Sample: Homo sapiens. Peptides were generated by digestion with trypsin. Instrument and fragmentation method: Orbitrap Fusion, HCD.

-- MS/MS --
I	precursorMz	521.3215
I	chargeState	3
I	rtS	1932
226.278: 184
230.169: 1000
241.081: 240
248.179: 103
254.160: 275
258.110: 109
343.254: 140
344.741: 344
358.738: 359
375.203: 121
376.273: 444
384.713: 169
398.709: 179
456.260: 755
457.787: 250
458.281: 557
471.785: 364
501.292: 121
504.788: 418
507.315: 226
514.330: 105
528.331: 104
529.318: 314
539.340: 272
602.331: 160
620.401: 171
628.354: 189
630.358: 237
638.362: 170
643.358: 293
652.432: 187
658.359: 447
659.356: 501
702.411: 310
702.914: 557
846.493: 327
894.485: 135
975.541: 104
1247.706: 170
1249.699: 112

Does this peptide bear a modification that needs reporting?
Yes; a TMT 6/10/11-plex tag on the N-terminus, a TMT 6/10/11-plex tag on K1 and a TMT 6/10/11-plex tag on K7.

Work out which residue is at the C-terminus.
The residue is lysine (K).

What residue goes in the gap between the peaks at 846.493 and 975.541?
The residue matching the gap of 129.048 is glutamate (E), residue mass 129.043.

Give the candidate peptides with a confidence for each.
(+229.16)-K(+229.16)EPEIMK(+229.16) (prob. 99%)

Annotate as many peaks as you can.
  376.273 y1+
  507.315 y2+
  254.160 y2++
  620.401 y3+
  846.493 y5+
  975.541 y6+
  358.738 b2++
  471.785 b4++
  528.331 b5++
  230.169 intact tag

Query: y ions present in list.
y1, y2, y3, y5 and y6.

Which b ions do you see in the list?
b2, b4 and b5.

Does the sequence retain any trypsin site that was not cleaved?
Yes, 1: after K1.